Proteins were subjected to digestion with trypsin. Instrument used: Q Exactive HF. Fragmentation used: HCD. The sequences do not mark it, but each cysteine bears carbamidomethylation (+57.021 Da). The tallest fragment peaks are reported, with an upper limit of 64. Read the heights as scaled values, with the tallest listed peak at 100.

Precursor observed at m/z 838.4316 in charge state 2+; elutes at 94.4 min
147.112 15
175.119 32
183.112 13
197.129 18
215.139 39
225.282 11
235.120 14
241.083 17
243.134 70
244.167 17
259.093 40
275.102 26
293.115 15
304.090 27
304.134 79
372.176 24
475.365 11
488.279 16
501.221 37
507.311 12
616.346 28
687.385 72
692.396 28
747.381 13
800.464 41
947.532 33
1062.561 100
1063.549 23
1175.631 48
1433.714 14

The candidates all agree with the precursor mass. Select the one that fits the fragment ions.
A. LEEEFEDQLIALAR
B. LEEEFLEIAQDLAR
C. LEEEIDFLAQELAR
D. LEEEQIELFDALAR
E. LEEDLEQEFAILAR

Choice C, LEEEIDFLAQELAR.

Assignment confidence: 0.99
Ion assignments: 175.119 [y1], 215.139 [a2], 241.083 [int EE-H2O], 243.134 [b2], 259.093 [int EE], 372.176 [b3], 488.279 [y4], 501.221 [b4], 616.346 [y5], 687.385 [y6], 800.464 [y7], 947.532 [y8], 1062.561 [y9], 1175.631 [y10], 1433.714 [y12]